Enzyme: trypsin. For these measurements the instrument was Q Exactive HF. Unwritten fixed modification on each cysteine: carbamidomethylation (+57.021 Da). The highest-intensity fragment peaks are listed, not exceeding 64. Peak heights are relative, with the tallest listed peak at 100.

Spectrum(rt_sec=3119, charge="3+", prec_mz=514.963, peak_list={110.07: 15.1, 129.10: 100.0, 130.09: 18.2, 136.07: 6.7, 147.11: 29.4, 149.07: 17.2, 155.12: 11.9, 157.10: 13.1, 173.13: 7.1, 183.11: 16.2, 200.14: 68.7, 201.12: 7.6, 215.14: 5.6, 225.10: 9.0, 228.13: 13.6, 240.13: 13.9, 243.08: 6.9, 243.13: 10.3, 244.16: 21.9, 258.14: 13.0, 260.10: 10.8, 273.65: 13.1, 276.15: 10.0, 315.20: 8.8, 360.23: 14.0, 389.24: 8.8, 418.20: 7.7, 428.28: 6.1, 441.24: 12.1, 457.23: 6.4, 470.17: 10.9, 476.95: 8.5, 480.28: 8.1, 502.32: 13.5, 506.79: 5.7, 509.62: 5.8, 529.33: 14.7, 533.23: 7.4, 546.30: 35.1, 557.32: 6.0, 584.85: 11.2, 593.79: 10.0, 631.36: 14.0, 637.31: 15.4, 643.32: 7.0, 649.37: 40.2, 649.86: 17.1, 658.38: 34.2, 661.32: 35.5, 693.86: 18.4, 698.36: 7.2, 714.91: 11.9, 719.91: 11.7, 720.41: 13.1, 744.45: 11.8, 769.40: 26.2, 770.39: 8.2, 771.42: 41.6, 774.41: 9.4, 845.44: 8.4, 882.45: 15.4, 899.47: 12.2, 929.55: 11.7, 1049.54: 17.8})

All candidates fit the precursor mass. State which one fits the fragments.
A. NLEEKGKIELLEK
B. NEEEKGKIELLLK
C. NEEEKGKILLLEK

The peptide is NLEEKGKIELLEK (A).

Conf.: firm
Explained peaks: [(129.10, "y1-H2O"), (130.09, "y1-NH3"), (147.11, "y1"), (200.14, "a2"), (228.13, "b2"), (258.14, "y2-H2O"), (276.15, "y2"), (389.24, "y3"), (476.95, "y12+++"), (502.32, "y4"), (529.33, "y9++"), (584.85, "y10-H2O++"), (631.36, "y5"), (649.37, "y11-H2O++"), (649.86, "y11-NH3++"), (658.38, "y11++"), (714.91, "y12++"), (744.45, "y6"), (929.55, "y8")]